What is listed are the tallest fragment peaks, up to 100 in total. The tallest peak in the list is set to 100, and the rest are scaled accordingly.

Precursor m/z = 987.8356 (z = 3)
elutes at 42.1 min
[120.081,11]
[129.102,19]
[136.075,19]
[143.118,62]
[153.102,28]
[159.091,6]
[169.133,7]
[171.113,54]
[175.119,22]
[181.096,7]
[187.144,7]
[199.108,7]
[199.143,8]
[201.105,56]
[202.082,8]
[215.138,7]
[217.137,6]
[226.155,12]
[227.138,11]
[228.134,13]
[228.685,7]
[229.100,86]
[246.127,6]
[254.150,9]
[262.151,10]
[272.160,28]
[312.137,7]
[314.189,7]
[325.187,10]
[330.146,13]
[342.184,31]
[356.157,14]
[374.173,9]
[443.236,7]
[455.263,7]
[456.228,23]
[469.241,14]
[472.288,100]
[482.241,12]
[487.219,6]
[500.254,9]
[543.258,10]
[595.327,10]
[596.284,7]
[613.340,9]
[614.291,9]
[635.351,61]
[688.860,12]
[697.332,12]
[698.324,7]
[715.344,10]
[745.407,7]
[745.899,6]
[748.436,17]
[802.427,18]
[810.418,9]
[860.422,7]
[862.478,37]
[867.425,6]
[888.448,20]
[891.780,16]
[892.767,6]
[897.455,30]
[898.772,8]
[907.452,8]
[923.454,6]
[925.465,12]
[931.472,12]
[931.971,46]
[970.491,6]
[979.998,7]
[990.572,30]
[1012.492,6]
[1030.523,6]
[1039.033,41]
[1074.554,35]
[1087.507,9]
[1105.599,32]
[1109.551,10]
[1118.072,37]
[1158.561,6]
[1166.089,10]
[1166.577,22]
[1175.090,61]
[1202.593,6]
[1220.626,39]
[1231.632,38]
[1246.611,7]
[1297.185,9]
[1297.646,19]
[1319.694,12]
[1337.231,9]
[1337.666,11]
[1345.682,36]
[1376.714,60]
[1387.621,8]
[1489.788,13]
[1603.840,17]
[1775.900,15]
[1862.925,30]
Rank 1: GLTPMINSATISGDNLGVDDKNIYPLSR
Probability correct: 99%
Could also be: none
Formula: C127H209N35O44S; Precursor mass error: -2.1 ppm; Explained intensity: 79%; Cleavages seen: 22 of 27; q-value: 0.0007; Precursor neutral mass: 2960.485 Da
Fragment assignments: immonium Y 136.075, a(2) 143.118, b(2)-H2O 153.102, b(2) 171.113, y(1) 175.119, internal-TP-H2O 181.096, internal-LT-CO 187.144, internal-TP 199.108, internal-PM-CO 201.105, internal-NS 202.082, internal-LT 215.138, y(4)-NH3++ 228.134, internal-PM 229.100, b(3)-H2O 254.150, y(2) 262.151, b(3) 272.160, internal-TPM-H2O 312.137, internal-TPM 330.146, internal-PMI 342.184, internal-LTPM 443.236, y(4)-NH3 455.263, internal-PMIN 456.228, y(4) 472.288, b(5)-H2O 482.241, b(5) 500.254, internal-PMINS 543.258, b(6)-H2O 595.327, b(6) 613.340, y(5) 635.351, y(12)++ 688.860, y(13)++ 745.407, y(6) 748.436, y(14)++ 802.427, y(7) 862.478, y(16)++ 888.448, y(25)+++ 897.455, y(17)-NH3++ 923.454, y(17)++ 931.971, y(18)-NH3++ 979.998, y(8) 990.572, y(19)-NH3++ 1030.523, y(19)++ 1039.033, y(20)++ 1074.554, y(9) 1105.599, y(21)-NH3++ 1109.551, y(21)++ 1118.072, y(22)-H2O++ 1166.089, y(22)-NH3++ 1166.577, y(22)++ 1175.090, y(10) 1220.626, y(23)++ 1231.632, y(11) 1319.694, y(25)++ 1345.682, y(12) 1376.714, y(13) 1489.788, y(14) 1603.840, y(16) 1775.900, y(17) 1862.925

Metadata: Proteolysis: trypsin. Fragmentation: HCD; instrument: Q Exactive HF.